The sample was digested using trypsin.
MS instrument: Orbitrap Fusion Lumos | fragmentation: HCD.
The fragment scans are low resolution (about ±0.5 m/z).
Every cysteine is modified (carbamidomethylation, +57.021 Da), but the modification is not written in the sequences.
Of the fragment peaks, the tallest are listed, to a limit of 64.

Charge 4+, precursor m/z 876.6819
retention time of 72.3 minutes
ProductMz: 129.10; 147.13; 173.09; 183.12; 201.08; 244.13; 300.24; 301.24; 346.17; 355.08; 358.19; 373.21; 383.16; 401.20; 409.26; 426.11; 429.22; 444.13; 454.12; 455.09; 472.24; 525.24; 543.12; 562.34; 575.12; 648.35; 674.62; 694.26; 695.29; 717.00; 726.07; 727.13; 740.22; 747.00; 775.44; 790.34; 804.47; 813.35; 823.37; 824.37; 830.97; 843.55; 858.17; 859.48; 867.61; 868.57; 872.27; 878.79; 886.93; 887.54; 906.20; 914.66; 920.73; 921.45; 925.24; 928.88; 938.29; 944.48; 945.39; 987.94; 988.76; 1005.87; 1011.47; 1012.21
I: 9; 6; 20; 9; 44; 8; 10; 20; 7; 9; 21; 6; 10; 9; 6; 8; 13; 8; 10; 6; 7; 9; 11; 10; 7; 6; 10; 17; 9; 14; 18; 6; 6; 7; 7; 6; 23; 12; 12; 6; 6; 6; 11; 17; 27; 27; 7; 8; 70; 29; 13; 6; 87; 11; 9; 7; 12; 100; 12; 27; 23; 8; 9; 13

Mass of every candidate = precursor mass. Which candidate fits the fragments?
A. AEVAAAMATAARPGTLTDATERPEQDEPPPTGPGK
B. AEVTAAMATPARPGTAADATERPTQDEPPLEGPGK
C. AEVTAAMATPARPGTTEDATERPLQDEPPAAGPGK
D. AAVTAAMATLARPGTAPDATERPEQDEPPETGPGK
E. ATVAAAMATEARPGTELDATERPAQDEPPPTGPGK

C (AEVTAAMATPARPGTTEDATERPLQDEPPAAGPGK).

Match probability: 99%
Labelled peaks: 129.10 y1-H2O | 147.13 y1 | 173.09 a2 | 183.12 b2-H2O | 201.08 b2 | 300.24 b3 | 301.24 y3 | 358.19 y4 | 383.16 b4-H2O | 401.20 b4 | 429.22 y5 | 454.12 b5-H2O | 472.24 b5 | 525.24 b6-H2O | 543.12 b6 | 694.26 y8 | 695.29 y8 isotope | 717.00 y14++ | 823.37 y9 | 824.37 y9 isotope | 867.61 y17++ | 872.27 precursor-H2O++++ | 886.93 y26+++ | 920.73 y27+++ | 921.45 b19++ or y10-NH3 | 925.24 y18++ | 938.29 y10 or y28-H2O+++ | 944.48 y28+++ | 987.94 y29+++ | 1011.47 y30+++